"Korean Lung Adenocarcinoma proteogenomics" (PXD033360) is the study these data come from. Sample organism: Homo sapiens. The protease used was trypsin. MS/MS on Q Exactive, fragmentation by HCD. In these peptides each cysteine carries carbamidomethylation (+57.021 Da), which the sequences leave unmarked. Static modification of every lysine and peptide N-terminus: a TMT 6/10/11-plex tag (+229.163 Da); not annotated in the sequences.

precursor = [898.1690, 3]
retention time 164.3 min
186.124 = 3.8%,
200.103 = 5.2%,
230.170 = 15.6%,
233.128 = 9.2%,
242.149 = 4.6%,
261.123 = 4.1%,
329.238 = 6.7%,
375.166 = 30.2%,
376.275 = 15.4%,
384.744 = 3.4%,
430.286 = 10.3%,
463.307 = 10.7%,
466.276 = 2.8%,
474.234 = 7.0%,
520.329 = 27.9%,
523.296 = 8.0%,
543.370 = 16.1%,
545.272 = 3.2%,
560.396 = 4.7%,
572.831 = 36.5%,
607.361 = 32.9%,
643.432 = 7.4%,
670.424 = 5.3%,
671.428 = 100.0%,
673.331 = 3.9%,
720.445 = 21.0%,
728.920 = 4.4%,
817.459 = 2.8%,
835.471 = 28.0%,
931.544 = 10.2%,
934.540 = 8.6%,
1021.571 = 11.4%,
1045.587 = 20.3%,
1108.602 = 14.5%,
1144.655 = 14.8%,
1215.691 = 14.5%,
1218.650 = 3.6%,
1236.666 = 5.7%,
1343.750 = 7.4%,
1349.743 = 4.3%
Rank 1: VTLQPYNVAQLQSSVDLSGSK (confidence 99%)
PTMs: only the fixed ones
Chemical formula: C113[13C]8H200N28[15N]2O38
Theoretical neutral mass: 2691.4849 Da
Precursor error: +0.1 ppm
Backbone bonds with an ion: 19 of 20
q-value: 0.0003
Source protein: IgGFc-binding protein (FCGBP, Q9Y6R7)
Residues: 193-213
Organism: Homo sapiens
Measured neutral mass: 2691.485 Da
Stretches of unproven order: P5-Y6
Fragment assignments: [(200.103, "internal AQ"), (230.170, "whole tag"), (233.128, "internal PY-CO"), (242.149, "internal LQ"), (261.123, "internal PY"), (329.238, "b_1+"), (375.166, "internal PYN"), (376.275, "y_1+"), (430.286, "b_2+"), (463.307, "y_2+"), (474.234, "internal PYNV"), (520.329, "y_3+"), (543.370, "b_3+"), (545.272, "internal PYNVA"), (607.361, "y_4+"), (643.432, "a_4+"), (671.428, "b_4+"), (673.331, "internal PYNVAQ"), (720.445, "y_5+"), (817.459, "y_6-H2O+"), (835.471, "y_6+"), (931.544, "b_6+"), (934.540, "y_7+"), (1021.571, "y_8+"), (1045.587, "b_7+"), (1108.602, "y_9+"), (1144.655, "b_8+"), (1215.691, "b_9+"), (1218.650, "y_10-H2O+"), (1236.666, "y_10+"), (1343.750, "b_10+"), (1349.743, "y_11+")]